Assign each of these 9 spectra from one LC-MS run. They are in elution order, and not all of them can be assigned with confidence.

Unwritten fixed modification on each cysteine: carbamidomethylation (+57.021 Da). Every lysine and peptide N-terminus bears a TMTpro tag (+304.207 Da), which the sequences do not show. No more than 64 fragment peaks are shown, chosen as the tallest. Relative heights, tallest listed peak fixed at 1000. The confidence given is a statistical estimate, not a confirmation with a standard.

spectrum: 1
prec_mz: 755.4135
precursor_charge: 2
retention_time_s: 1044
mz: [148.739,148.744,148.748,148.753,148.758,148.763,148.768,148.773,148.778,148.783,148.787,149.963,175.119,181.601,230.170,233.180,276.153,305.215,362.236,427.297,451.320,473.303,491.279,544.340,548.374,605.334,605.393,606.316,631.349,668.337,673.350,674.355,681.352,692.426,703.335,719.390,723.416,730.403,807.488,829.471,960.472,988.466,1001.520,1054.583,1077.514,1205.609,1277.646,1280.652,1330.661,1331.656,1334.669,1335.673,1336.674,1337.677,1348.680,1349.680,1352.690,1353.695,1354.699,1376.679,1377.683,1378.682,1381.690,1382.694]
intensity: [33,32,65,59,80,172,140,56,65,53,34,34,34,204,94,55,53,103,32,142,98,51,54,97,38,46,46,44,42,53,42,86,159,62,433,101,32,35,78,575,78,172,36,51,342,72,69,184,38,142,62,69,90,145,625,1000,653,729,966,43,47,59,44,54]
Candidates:
- GFGDVGEAK, carrying a sodium ion in place of a proton (+21.982 Da) at an undetermined site | 40%
Ions assigned: 451.32: y1, 730.40: y4, 829.47: y5, 1001.52: y7, 362.24: b1, 681.35: b4, 988.47: b7, 960.47: a7, 305.22: whole tag

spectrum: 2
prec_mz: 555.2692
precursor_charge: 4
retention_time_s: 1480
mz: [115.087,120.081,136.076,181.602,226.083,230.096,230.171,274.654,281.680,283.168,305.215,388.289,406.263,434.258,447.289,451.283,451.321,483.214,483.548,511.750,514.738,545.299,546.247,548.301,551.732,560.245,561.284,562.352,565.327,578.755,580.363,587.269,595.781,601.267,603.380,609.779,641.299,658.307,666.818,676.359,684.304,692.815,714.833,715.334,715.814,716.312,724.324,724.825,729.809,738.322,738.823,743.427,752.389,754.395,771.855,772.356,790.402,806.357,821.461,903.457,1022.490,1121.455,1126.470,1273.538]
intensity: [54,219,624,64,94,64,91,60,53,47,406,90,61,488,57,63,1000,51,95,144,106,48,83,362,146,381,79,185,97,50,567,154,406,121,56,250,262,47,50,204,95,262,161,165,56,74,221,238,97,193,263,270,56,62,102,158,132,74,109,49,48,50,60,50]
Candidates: unassigned

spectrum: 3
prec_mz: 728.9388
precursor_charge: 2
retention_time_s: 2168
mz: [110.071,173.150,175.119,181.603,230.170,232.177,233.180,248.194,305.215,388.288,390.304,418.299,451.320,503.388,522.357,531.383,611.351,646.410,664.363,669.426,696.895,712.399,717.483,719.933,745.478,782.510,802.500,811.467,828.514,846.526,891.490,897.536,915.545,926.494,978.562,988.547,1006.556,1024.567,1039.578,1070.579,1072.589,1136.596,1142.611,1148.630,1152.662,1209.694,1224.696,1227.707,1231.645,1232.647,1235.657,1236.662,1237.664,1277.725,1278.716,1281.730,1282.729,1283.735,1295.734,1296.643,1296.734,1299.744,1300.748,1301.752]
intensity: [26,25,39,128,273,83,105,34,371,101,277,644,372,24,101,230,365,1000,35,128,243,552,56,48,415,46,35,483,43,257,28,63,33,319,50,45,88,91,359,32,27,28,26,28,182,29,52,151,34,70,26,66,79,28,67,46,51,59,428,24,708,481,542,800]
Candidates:
- LLDVTCK | 99%
Theoretical neutral mass: 1455.8616 Da
Protein: S-phase kinase-associated protein 1 (Skp1, Q9WTX5)
Location: 115-121
Protein's organism: Mus musculus
Ions assigned: 451.32: y1, 611.35: y2, 712.40: y3, 811.47: y4, 926.49: y5, 1039.58: y6, 418.30: b1, 531.38: b2, 646.41: b3, 745.48: b4, 846.53: b5, 1006.56: b6, 828.51: b5-H2O, 988.55: b6-H2O, 390.30: a1, 503.39: a2, 717.48: a4, 978.56: a6, 719.93: precursor-H2O^2+, 305.22: whole tag

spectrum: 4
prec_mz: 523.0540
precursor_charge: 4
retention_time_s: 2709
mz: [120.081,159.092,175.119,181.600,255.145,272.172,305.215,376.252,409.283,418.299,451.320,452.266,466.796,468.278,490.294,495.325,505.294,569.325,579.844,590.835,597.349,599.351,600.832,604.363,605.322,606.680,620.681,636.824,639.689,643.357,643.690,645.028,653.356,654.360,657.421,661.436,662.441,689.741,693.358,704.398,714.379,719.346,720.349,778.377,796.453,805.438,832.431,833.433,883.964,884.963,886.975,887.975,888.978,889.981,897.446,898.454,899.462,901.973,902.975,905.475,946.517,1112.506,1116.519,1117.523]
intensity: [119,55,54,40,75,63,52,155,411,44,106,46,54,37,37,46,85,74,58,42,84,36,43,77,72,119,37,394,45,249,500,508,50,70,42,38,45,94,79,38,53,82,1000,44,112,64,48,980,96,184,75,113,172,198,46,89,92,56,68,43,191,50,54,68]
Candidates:
- YTINIPEDLKPR + a sodium ion in place of a proton (+21.982 Da) (site open) | 40%
Ions assigned: 175.12: y1, 272.17: y2, 409.28: y4^2+, 466.80: y5^2+, 590.84: y7^2+, 704.40: y9^2+, 468.28: b1, 569.33: b2, 796.45: b4, 255.15: y2-NH3, 305.22: whole tag

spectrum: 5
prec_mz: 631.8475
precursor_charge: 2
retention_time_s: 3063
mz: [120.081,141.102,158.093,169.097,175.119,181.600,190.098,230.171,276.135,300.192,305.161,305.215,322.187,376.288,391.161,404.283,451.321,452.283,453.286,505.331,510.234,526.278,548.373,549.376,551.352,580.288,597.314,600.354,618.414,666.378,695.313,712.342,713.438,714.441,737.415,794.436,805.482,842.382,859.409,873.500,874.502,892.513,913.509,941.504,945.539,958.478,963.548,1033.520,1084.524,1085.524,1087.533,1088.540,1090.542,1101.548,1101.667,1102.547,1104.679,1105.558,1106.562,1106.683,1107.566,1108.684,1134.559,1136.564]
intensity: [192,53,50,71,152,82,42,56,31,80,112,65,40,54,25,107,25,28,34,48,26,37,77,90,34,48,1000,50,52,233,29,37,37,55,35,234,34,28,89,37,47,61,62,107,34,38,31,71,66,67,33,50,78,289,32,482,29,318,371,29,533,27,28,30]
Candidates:
- VFDAGFFR | 99%
Theoretical neutral mass: 1261.6780 Da
Protein: Disks large-associated protein 5 (Dlgap5, Q8K4R9)
Location: 588-595
Protein's organism: Mus musculus
Ions assigned: 175.12: y1, 322.19: y2, 526.28: y4, 597.31: y5, 712.34: y6, 859.41: y7, 404.28: b1, 551.35: b2, 666.38: b3, 737.42: b4, 794.44: b5, 941.50: b6, 158.09: y1-NH3, 305.16: y2-NH3, 580.29: y5-NH3, 695.31: y6-NH3, 842.38: y7-NH3, 376.29: a1, 913.51: a6, 276.14: AGF internal, 391.16: FDAG internal, 120.08: immonium F, 305.22: whole tag

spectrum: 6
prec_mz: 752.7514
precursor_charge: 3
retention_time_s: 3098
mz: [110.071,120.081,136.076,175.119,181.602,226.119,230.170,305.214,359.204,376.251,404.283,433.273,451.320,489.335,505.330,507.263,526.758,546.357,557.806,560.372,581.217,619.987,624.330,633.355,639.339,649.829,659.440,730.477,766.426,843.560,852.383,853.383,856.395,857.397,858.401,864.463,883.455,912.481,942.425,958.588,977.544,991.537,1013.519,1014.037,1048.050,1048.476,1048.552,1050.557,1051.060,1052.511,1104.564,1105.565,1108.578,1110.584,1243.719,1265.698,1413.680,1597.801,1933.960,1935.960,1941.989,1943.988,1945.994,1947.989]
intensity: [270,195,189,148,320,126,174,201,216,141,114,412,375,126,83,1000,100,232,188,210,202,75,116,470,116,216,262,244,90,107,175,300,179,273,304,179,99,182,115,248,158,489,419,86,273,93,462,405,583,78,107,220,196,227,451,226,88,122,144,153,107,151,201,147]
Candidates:
- QLLALDAVDPQGEEK, carrying a sodium ion in place of a proton (+21.982 Da) at an undetermined site | 90%
Protein: BAG family molecular chaperone regulator 5 (Bag5, Q8CI32)
Location: 405-419
Protein's organism: Mus musculus
Ions assigned: 451.32: y1, 1013.52: y6, 507.26: y6^2+, 649.83: y9^2+, 1413.68: y10, 1597.80: y12, 912.48: y14^2+, 433.27: b1, 546.36: b2, 659.44: b3, 730.48: b4, 843.56: b5, 958.59: b6, 1243.72: b9, 305.21: whole tag

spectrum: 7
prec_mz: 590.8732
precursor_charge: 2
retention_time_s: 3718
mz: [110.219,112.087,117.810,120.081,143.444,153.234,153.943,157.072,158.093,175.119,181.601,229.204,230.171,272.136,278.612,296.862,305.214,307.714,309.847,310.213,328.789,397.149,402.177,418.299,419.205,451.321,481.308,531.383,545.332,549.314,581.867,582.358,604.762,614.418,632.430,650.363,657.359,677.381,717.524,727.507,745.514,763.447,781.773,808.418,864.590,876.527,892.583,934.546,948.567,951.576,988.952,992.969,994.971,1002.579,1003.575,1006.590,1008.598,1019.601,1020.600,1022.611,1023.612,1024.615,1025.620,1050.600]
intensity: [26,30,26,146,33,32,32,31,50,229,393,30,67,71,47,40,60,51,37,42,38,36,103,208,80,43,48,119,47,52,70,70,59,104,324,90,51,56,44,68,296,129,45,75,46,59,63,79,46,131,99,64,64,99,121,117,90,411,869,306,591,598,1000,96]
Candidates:
- LLTLFNR | 99%
Theoretical neutral mass: 1179.7300 Da
Protein: Cullin-5 (Cul5, Q9D5V5)
Location: 344-350
Protein's organism: Mus musculus
Ions assigned: 175.12: y1, 549.31: y4, 650.36: y5, 763.45: y6, 418.30: b1, 531.38: b2, 632.43: b3, 745.51: b4, 892.58: b5, 158.09: y1-NH3, 272.14: y2-NH3, 419.21: y3-NH3, 614.42: b3-H2O, 727.51: b4-H2O, 717.52: a4, 864.59: a5, 581.87: precursor-H2O^2+, 582.36: precursor-NH3^2+, 112.09: immonium R-NH3, 120.08: immonium F, 305.21: whole tag

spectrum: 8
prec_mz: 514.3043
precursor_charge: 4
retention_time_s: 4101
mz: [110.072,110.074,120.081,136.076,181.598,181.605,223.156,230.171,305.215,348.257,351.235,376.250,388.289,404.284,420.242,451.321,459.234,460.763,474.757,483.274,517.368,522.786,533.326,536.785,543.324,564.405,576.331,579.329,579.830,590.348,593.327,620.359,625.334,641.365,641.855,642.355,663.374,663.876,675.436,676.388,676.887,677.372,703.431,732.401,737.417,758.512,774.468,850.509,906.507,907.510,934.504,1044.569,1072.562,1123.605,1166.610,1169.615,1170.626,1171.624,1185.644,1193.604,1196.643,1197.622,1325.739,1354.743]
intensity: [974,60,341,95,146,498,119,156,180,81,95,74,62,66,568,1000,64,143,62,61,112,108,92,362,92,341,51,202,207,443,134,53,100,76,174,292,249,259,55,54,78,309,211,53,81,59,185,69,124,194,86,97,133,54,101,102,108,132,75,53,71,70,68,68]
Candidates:
- DLGLAFEIPAHIK, carrying a sodium ion in place of a proton (+21.982 Da) at an undetermined site | 90%
Protein: ATP-dependent RNA helicase DDX1 (Ddx1, Q91VR5)
Location: 211-223
Protein's organism: Mus musculus
Ions assigned: 451.32: y1, 564.41: y2, 351.24: y3^2+, 676.39: y9^2+, 420.24: b1, 533.33: b2, 590.35: b3, 703.43: b4, 774.47: b5, 1072.56: b7, 1185.64: b8, 675.44: a4, 1044.57: a7, 110.07: immonium H, 120.08: immonium F, 305.22: whole tag, 676.89: y9^2+ isotope

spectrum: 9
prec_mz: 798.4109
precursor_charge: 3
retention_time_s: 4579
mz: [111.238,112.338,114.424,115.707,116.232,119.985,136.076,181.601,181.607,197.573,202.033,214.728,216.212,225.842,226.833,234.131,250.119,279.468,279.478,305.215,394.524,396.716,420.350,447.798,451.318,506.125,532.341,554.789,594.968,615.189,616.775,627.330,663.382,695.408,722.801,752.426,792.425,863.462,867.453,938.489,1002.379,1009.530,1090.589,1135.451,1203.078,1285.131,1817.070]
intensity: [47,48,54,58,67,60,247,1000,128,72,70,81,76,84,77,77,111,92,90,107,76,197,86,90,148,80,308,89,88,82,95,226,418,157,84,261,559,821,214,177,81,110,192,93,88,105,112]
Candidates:
- LNMEAINYMAADGD[-18.0106]FK | 85%
Theoretical neutral mass: 2392.2052 Da
Protein: Galectin-1 (Lgals1, P16045)
Location: 113-128
Protein's organism: Mus musculus
Ions assigned: 451.32: y1, 695.41: y3, 752.43: y4, 867.45: y5, 938.49: y6, 1009.53: y7, 532.34: b2, 663.38: b3, 792.43: b4, 863.46: b5, 1090.59: b7, 136.08: immonium Y, 305.22: whole tag

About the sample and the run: The analysed material came from Mus musculus. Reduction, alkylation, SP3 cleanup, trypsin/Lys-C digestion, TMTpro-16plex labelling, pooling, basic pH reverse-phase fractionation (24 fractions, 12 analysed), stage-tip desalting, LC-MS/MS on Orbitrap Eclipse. Recorded for this sample: multiplex: pooled TMTpro-16plex channels of mixed experimental conditions. Digestion of the proteins employed trypsin. Acquisition details: instrument Orbitrap Eclipse, fragmentation HCD.